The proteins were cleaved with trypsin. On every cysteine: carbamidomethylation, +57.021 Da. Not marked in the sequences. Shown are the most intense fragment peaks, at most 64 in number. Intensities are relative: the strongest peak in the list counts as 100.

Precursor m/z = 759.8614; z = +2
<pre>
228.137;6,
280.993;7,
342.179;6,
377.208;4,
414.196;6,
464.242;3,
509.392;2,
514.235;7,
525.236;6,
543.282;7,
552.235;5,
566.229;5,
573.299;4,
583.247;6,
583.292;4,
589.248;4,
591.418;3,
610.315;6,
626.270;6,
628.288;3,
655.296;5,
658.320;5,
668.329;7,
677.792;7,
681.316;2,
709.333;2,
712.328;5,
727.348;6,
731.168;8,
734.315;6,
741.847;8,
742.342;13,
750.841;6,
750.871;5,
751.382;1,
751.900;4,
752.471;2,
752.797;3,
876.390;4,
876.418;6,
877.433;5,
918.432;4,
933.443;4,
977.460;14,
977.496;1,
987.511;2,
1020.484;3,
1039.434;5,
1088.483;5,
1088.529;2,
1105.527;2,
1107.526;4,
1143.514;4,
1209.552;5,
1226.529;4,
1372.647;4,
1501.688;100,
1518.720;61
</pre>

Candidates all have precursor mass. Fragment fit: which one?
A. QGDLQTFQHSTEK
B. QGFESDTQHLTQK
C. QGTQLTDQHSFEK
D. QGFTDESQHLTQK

Answer: A
The b and y ions that match come to 7 for A, 1 for B, 0 for C and 1 for D.

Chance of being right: 99%
Annotation:
mz,ion
377.208,y3
414.196,b4
464.242,y4
525.236,b5-NH3
583.292,y5-H2O
626.270,b6-NH3
658.320,y11-H2O 2+
677.792,b12-H2O 2+
712.328,y6-NH3
750.871,parent-H2O 2+
876.418,y7
918.432,b8
977.460,y8
1088.483,y9-NH3
1105.527,y9
1226.529,b11-NH3
1372.647,y12-H2O
1518.720,parent